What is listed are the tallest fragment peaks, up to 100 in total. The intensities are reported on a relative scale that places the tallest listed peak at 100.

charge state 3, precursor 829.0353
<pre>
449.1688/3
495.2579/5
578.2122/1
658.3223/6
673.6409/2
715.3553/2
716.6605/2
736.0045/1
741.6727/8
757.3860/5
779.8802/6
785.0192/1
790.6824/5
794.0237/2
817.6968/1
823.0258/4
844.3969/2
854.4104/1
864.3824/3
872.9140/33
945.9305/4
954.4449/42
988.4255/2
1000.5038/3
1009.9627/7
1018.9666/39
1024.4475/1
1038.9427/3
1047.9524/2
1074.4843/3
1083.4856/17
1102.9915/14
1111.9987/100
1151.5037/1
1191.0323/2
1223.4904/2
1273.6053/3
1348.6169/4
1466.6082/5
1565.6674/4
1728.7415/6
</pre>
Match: DFGEEYGEERGSEKDVYGYGAK
Certainty: confident
Modifications: none; Formula: C108H153N27O41; Matched intensity: 86%; Bond coverage: 13 of 21; Precursor neutral mass: 2484.084 Da; Residues the ladder does not order: D1-F2, G11-E13, K14-D15, G18-K22
Peak identities: 495.2579 = y5, 658.3223 = y6, 757.3860 = y7, 1000.5038 = y9, 1273.6053 = y12, 715.3553 = y13²⁺, 779.8802 = y14²⁺, 844.3969 = y15²⁺, 872.9140 = y16²⁺, 954.4449 = y17²⁺, 1018.9666 = y18²⁺, 1083.4856 = y19²⁺, 1111.9987 = y20²⁺, 741.6727 = y20³⁺, 449.1688 = b4, 578.2122 = b5, 854.4104 = y8-H2O, 945.9305 = y17-NH3²⁺, 1009.9627 = y18-H2O²⁺, 1074.4843 = y19-H2O²⁺, 1102.9915 = y20-H2O²⁺, 823.0258 = p-H2O³⁺

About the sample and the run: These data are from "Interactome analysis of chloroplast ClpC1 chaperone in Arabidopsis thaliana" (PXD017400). Sample origin: Arabidopsis thaliana. The sample: material: rosette leaf, StrepTactin affinity eluate. Digested with trypsin. Instrument of acquisition: Q Exactive.